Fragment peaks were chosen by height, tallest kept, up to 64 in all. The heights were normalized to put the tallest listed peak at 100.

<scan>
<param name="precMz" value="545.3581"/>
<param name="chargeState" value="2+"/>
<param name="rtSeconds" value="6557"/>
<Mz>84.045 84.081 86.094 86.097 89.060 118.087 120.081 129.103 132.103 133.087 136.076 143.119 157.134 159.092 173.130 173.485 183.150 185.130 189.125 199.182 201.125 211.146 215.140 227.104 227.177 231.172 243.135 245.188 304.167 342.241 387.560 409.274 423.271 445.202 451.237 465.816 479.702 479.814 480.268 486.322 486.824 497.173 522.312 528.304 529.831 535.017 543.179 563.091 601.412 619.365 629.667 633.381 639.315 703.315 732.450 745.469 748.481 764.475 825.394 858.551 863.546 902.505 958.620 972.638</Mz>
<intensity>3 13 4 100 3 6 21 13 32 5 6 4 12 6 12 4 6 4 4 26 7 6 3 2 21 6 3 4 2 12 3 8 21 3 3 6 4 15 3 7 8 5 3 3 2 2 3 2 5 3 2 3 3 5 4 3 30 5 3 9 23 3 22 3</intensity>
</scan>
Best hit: LLVKFFPLL, near certain, 99%
Modifications: none
Formula: C58H92N10O10
Theoretical neutral mass: 1088.6998 Da
Share of listed intensity explained: 63%
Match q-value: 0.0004
Protein: Uncharacterized aarF domain-containing protein kinase 2 (ADCK2, Q7Z695)
Position in protein: 106-114
Neutral mass: 1088.702 Da
Residues the ladder does not order: K4-F5
Fragment ions:
132.103 y(1) +L
245.188 y(2) +L
342.241 y(3) +P
764.475 y(6) +KFF
863.546 y(7) +V
227.177 b(2) +LL
601.412 b(5) +VKF
748.481 b(6) +F
423.271 b(7)(2+) +P
958.620 b(8) +L
479.814 b(8)(2+)
199.182 a(2)
183.150 PL-28 internal
211.146 PL internal
522.312 VKFF internal
84.081 imm. K-17
86.097 imm. L/I
120.081 imm. F

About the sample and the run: The specimen is from Homo sapiens. The sample: run type: fraction series; strain: SK-N-MC expressing HLA-A*02:01; material: cells; health: Ewing sarcoma; treatment: interferon gamma; dose: 100 IU/mL; time: 24 h; extract: HLA class I peptides (bb7.2 immunoprecipitation); fraction: 10. These peptides were analyzed without prior protease digestion. Acquired on Orbitrap Fusion with HCD.